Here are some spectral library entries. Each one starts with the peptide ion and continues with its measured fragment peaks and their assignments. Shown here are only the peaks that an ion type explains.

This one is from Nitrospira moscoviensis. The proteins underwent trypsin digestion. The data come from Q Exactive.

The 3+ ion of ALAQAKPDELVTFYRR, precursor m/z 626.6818
[136.076] 100 <Y immonium>
[157.134] 58 <a2+>
[158.092] 14 <y1-NH3+>
[175.120] 63 <y1+>
[185.129] 43 <b2+>
[256.168] 9 <b3+>
[271.142] 12 <int AQA>
[342.130] 7 <int PDE>
[542.299] 11 <y8++>
[648.345] 32 <y10++>
[680.398] 7 <b7+>
[712.388] 13 <y11++>
[725.382] 8 <y5-NH3+>
[747.909] 17 <y12++>
[811.941] 9 <y13++>
[841.476] 8 <y6+>
[847.456] 23 <y14++>
[1278.662] 8 <y10-NH3+>
Match confidence: 0.99

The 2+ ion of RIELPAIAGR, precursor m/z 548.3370
[84.045] 12 <E-H2O immonium>
[86.097] 100 <L/I immonium>
[102.056] 8 <E immonium>
[112.087] 12 <R-NH3 immonium>
[157.109] 9 <y1-H2O+>
[158.093] 13 <y1-NH3+>
[175.120] 30 <y1+>
[215.115] 6 <y2-NH3+>
[232.142] 4 <y2+>
[242.151] 6 <int IAG>
[253.167] 2 <b2-NH3+>
[286.152] 7 <y3-NH3+>
[303.179] 2 <y3+>
[382.208] 4 <b3-NH3+>
[399.236] 8 <b3+>
[512.320] 5 <b4+>
[539.823] 22 <precursor-NH3++>
[567.329] 2 <y6-NH3+>
[584.352] 9 <y6+>
[680.412] 12 <b6+>
[697.437] 10 <y7+>
[793.486] 5 <b7+>
[826.470] 5 <y8+>
[864.531] 3 <b8+>
[921.543] 2 <b9+>
[939.573] 9 <y9+>
Match confidence: 0.99

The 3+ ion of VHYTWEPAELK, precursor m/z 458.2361
[102.056] 75 <E immonium>
[110.072] 61 <H immonium>
[129.103] 89 <y1-H2O+>
[130.086] 42 <y1-NH3+>
[136.076] 44 <Y immonium>
[147.113] 45 <y1+>
[159.092] 73 <W immonium>
[209.140] 10 <a2+>
[237.135] 100 <b2+>
[242.188] 9 <y2-H2O+>
[260.197] 36 <y2+>
[279.169] 13 <y5++>
[298.140] 70 <int EPA>
[371.229] 16 <y3-H2O+>
[389.238] 9 <y3+>
[400.199] 36 <b3+>
[411.224] 19 <int PAEL>
[460.278] 26 <y4+>
[483.235] 11 <b4-H2O+>
[501.244] 16 <b4+>
[557.331] 76 <y5+>
[668.356] 8 <y6-H2O+>
Match confidence: 0.99

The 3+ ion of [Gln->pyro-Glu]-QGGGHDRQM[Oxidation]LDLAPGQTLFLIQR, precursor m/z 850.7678
[175.119] 28 <y1+>
[185.129] 5 <int LA>
[186.088] 4 <int GQ>
[197.129] 5 <int TL-H2O>
[215.139] 5 <int TL>
[226.120] 6 <int APG>
[283.142] 23 <int PGQ>
[303.180] 7 <y2+>
[384.189] 5 <int PGQT>
[392.169] 9 <a5+>
[416.263] 16 <y3+>
[420.167] 5 <b5+>
[483.696] 28 <b9++>
[497.276] 7 <int PGQTL>
[529.350] 17 <y4+>
[535.190] 6 <b6+>
[540.239] 9 <b10++>
[586.848] 8 <y10++>
[588.749] 6 <b11-H2O++>
[589.241] 6 <b11-NH3++>
[597.752] 92 <b11++>
[654.299] 14 <b12++>
[676.416] 37 <y5+>
[689.814] 7 <b13++>
[789.501] 22 <y6+>
[890.549] 29 <y7+>
[1018.607] 10 <y8+>
[1075.628] 31 <y9+>
[1130.504] 14 <b11-CH4SO+>
[1172.679] 100 <y10+>
[1179.586] 5 <b22-H2O++>
[1194.502] 18 <b11+>
[1243.721] 11 <y11+>
[1307.578] 8 <b12+>
[1350.620] 8 <a13+>
[1378.629] 21 <b13+>
Match confidence: 0.99

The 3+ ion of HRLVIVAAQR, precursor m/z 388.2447
[84.045] 10 <Q-NH3 immonium>
[86.097] 100 <L/I immonium>
[101.071] 8 <Q immonium>
[110.072] 29 <H immonium>
[112.087] 6 <R-NH3 immonium>
[139.076] 8 <b2-NH3++>
[147.588] 6 <b2++>
[158.093] 15 <y1-NH3+>
[175.119] 39 <y1+>
[204.130] 8 <b3++>
[253.664] 14 <b4++>
[286.152] 7 <y2-NH3+>
[294.170] 5 <b2+>
[303.178] 5 <y2+>
[310.205] 6 <b5++>
[374.216] 12 <y3+>
[407.251] 5 <b3+>
[445.253] 42 <y4+>
[478.328] 10 <a4+>
[506.320] 27 <b4+>
[544.321] 21 <y5+>
[591.408] 9 <a5+>
[619.404] 15 <b5+>
[657.400] 4 <y6+>
Match confidence: 0.99